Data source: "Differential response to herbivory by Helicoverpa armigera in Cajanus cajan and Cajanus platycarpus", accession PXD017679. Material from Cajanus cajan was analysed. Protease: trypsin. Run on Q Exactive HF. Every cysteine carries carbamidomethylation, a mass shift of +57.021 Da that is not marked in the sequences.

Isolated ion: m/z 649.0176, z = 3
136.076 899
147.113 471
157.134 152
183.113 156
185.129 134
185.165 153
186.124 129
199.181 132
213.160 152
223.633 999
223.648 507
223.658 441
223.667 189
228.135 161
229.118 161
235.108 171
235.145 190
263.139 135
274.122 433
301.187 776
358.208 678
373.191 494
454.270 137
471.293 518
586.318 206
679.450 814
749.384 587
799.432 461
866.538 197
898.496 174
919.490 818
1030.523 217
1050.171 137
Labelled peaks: Y immonium = 136.076; y9 = 919.490; y3 = 301.187; y4 = 358.208; y7 = 749.384; y5 = 471.293; y1 = 147.113; b8 = 799.432; y10-17 = 1030.523; y6 = 586.318; b9 = 898.496; int EV = 229.118; int VQ = 228.135; b4-18 = 454.270; y2-18 = 186.124
Top candidate: TKLEVGGNVQGLYDLGPGK
Reliability: firm, 99%
PTMs: none | Formula: C86H141N23O28 | Share of listed intensity explained: 53% | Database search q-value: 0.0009 | From protein: carotenoid 9,10-dioxygenase (KK1_022683, A0A151TPR4) | Species: Cajanus cajan | Observed mass: 1944.031 Da | Residues whose order the peaks leave open: T1-N8, G11-L12, P17-G18